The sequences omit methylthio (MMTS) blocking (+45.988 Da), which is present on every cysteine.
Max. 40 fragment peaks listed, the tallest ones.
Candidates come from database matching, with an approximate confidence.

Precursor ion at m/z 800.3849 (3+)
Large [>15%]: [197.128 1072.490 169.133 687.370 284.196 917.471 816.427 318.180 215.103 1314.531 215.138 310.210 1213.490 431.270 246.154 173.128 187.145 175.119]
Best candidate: VDMPVIFGLLTCM(ox)TEEQALAR
Probability: 90%
Modifications: oxidation on M13; Molecular formula: C103H171N25O32S4; Share of listed intensity explained: 51%; Bonds covered: 8 of 20; Species: Saccharomyces cerevisiae; Neutral mass: 2398.133 Da; Order taken from the database: V1-D2, M3-L10, C12-M13, E16-L19
Explained peaks:
y(1) +R: 175.119
y(2) +A: 246.154
y(6): 687.370
y(7) +E: 816.427
y(8) +T: 917.471
y(10) +CM(ox): 1213.490
y(11) +T: 1314.531
b(2) +VD: 215.103
internal GLL: 284.196
internal PVI: 310.210
internal IFG: 318.180

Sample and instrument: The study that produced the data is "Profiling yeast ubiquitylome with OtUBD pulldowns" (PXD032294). Material from Saccharomyces cerevisiae was analysed. Conditions of this sample: material: whole cell lysate, affinity pulldown eluate; medium: YPD; time: mid-exponential phase. The proteins had been digested by trypsin. Measured on Q Exactive.